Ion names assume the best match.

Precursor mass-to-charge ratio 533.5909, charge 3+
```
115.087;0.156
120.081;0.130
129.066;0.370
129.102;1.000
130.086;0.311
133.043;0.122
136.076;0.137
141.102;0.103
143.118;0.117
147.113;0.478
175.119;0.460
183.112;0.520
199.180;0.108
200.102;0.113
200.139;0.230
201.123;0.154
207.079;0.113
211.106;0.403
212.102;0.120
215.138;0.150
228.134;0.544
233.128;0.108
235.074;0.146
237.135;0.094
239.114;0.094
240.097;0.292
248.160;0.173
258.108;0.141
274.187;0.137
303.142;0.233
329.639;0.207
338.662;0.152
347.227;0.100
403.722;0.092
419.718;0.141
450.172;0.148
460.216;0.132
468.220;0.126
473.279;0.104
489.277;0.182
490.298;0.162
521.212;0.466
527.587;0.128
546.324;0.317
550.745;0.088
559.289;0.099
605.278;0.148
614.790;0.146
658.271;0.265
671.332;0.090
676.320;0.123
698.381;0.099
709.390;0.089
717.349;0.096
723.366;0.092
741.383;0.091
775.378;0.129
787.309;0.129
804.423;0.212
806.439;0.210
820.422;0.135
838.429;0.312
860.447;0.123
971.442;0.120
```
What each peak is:
m/z 175.119: y1
m/z 450.172: y3
m/z 521.212: y4
m/z 658.271: y5
m/z 329.639: y5++
m/z 787.309: y6
m/z 971.442: y8
m/z 550.745: y9++
m/z 614.790: y10++
m/z 671.332: y11++
m/z 258.108: b2
m/z 240.097: b2-H2O
m/z 527.587: p-H2O+++
m/z 133.043: imm. C(cam)
Matches: {"EQIKEALEHAC[Carbamidomethyl]DR": "99%"}
Monoisotopic mass: 1597.7519 Da | Intensity explained: 22% | Backbone bonds with an ion: 9 of 12 | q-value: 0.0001 | Order not shown by the fragments: E1-Q2, A6-L7, C11-D12

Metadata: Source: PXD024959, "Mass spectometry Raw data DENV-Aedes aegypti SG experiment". Species in the dataset: Aedes aegypti and Dengue virus. Proteins were cut into peptides with trypsin.